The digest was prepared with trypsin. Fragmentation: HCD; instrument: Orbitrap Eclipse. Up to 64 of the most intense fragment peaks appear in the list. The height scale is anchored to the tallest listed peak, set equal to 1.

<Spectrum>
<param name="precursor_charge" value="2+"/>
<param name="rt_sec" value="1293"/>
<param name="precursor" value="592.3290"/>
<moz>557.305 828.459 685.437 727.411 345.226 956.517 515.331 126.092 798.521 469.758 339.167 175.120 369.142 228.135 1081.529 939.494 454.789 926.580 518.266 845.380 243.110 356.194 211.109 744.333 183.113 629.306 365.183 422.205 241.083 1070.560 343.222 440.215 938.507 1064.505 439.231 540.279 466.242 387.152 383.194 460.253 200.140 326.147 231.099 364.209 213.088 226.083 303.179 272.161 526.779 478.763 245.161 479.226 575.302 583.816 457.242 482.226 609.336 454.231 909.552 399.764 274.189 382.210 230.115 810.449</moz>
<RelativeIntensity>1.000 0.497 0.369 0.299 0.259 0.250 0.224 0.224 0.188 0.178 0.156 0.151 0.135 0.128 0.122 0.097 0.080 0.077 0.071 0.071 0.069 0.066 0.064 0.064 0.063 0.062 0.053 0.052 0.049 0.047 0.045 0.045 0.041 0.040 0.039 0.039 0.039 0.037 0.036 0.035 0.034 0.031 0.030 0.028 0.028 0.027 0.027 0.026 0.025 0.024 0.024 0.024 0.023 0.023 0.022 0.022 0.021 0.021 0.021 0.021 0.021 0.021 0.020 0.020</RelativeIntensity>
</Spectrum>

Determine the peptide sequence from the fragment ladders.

In neutral form, the 2+ precursor at m/z 592.3290 has a mass of 1182.643 Da.

y ions, from the C-terminus, starting at water plus a proton (19.018):
y1 175.120: +156.102 = R
y2 274.189: +99.069 = V
y3 345.226: +71.037 = A
y4 460.253: +115.027 = D
y5 557.305: +97.052 = P
y(n) 727.411: +170.106 = a gap (could be A + V, or G + L/I, in either order)
y(n) 828.459: +101.048 = T
y(n) 956.517: +128.058 = Q
y(n) 1070.560: +114.043 = N
Remaining mass between the last y ion and MH+: 113.09 = L/I

b series, reading in from the N-terminus, initial value a proton (1.007):
b2 228.135: +227.128 = a gap (could be A + R, or L/I + N, or Q + V, in either order)
b3 356.194: +128.059 = Q
b4 457.242: +101.048 = T

These steps get as far as LNQT[170.106]PDAVR, leaving the gaps open. Any L could be I.

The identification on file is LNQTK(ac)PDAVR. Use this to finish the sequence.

170.106 Da is K(ac), whose residues add up to 170.106.
Calculated mass 1182.636 Da; observed 1182.643 Da.

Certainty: 0.99
Fragment assignments:
- 126.09: imm. K(ac)-NH3
- 175.12: y1
- 200.14: a2
- 211.11: b2-NH3
- 213.09: int PD
- 228.14: b2
- 230.12: int QT
- 243.11: int NQ
- 272.16: int TK(ac)
- 274.19: y2
- 339.17: b3-NH3
- 345.23: y3
- 356.19: b3
- 364.21: y6^2+
- 383.19: int K(ac)PD
- 439.23: b4-H2O
- 440.22: b4-NH3
- 454.23: int K(ac)PDA
- 457.24: b4
- 460.25: y4
- 469.76: y8-H2O^2+
- 478.76: y8^2+
- 526.78: y9-H2O^2+
- 540.28: y5-NH3
- 557.31: y5
- 583.82: p-NH3^2+
- 609.34: b5-H2O
- 727.41: y6
- 810.45: y7-H2O
- 828.46: y7
- 938.51: y8-H2O
- 939.49: y8-NH3
- 956.52: y8
- 1070.56: y9